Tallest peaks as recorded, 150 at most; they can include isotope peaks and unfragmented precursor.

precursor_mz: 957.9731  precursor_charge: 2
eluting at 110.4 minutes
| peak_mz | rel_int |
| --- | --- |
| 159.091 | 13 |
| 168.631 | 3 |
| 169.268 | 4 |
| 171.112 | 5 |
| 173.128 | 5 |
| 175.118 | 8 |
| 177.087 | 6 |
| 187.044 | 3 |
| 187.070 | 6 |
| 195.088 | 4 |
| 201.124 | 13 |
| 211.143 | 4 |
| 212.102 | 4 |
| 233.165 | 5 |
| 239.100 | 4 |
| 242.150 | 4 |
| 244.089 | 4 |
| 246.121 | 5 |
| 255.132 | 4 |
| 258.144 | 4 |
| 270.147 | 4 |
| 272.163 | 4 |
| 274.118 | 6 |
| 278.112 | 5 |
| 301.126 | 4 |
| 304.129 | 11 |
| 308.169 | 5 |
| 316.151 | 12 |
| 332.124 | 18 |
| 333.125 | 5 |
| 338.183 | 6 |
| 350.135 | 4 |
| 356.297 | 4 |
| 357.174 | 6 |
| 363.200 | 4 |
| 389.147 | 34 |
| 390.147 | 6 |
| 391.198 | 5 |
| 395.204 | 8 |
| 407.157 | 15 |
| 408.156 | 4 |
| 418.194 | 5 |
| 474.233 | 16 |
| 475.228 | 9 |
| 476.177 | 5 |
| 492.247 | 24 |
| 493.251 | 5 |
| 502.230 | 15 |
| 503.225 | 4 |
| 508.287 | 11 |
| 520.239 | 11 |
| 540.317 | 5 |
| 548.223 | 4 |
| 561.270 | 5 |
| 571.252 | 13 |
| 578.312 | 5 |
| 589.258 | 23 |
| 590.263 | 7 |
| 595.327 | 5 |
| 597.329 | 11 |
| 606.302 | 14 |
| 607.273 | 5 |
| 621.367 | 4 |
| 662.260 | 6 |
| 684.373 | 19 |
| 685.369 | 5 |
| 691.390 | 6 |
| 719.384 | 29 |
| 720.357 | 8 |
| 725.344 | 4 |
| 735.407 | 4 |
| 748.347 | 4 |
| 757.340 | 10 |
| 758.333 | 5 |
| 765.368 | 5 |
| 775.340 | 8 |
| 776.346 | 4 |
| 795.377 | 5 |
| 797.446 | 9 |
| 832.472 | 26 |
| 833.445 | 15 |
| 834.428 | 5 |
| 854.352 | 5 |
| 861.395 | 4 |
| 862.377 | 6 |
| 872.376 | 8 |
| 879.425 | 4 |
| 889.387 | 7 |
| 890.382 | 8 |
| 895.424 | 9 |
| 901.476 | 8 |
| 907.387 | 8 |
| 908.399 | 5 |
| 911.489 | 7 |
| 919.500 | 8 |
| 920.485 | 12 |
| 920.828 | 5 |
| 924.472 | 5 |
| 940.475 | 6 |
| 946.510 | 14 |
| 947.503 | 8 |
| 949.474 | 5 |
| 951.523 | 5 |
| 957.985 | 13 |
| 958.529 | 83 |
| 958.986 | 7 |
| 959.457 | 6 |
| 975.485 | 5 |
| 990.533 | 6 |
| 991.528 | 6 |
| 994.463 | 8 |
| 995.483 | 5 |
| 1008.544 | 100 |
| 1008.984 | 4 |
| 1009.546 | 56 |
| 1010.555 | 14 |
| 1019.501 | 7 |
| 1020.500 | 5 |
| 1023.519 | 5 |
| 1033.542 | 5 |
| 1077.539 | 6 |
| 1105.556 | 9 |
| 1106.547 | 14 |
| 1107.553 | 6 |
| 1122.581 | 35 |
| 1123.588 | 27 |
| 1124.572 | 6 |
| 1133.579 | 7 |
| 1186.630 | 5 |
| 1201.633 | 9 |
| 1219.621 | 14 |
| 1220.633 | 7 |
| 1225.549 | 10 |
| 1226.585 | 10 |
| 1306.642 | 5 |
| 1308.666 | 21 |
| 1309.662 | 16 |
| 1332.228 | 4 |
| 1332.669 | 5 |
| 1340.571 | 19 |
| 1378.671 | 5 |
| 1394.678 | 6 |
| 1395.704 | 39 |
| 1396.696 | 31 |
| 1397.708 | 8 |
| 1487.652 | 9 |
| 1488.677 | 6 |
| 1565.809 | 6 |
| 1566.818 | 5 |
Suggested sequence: EGYGLSWNPNLSGHLLSA, 99%
Molecular formula: C86H127N23O27
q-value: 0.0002
Residues the ladder does not order: E1-G2, H14-L16, S17-A18
Matched peaks: 1008.54: y10, 1009.55: y10 isotope, 1395.70: y13, 1122.58: y11, 389.15: b4-H2O, 1396.70: y13 isotope, 1123.59: y11 isotope, 492.25: a5, 589.26: b6-H2O, 1308.67: y12, 684.37: y7, 332.12: b3-H2O, 1309.66: y12 isotope, 407.16: b4, 502.23: b5-H2O, 606.30: internal-PNLSGH, 1010.56: y10 2nd isotope, 159.09: immonium W, 201.12: internal-LS, 597.33: y6, 520.24: b5, 797.45: y8, 1105.56: y11-NH3, 775.34: b7-H2O, 907.39: b8, 395.20: internal-LSGH, 1397.71: y13 2nd isotope, 890.38: b8-NH3, 911.49: y9, 590.26: b6-H2O isotope, 889.39: b8-H2O, 990.53: y10-H2O, 991.53: y10-H2O isotope, 274.12: internal-SW, 177.09: y2, 390.15: b4-H2O isotope, 187.07: b2, 1565.81: y15, 1378.67: y13-NH3, 540.32: y5, 493.25: a5 isotope, 391.20: internal-GYGL, 278.11: internal-GYG, 333.13: b3-H2O isotope, 1566.82: y15 isotope, 173.13: internal-LS-CO, 949.47: prec-NH3++, 246.12: internal-SW-CO, 607.27: b6, 171.11: internal-GL, 308.17: internal-GHL, 776.35: b7-H2O isotope, 350.14: b3, 258.14: internal-GLS, 212.10: internal-NP, 408.16: b4 isotope, 195.09: internal-GH, 272.16: y3-H2O

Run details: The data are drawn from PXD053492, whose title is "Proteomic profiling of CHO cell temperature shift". The sample originates from Cricetulus griseus. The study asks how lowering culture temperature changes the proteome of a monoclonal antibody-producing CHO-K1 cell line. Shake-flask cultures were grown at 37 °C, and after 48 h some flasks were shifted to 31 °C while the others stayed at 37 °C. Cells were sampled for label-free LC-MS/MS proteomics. Sample details: strain: CHO-K1 (monoclonal antibody producing); material: cells; medium: SFM-II; treatment: 37 °C (no shift). The proteins were cleaved with trypsin. Mass spectrometer Orbitrap Eclipse, fragmentation HCD.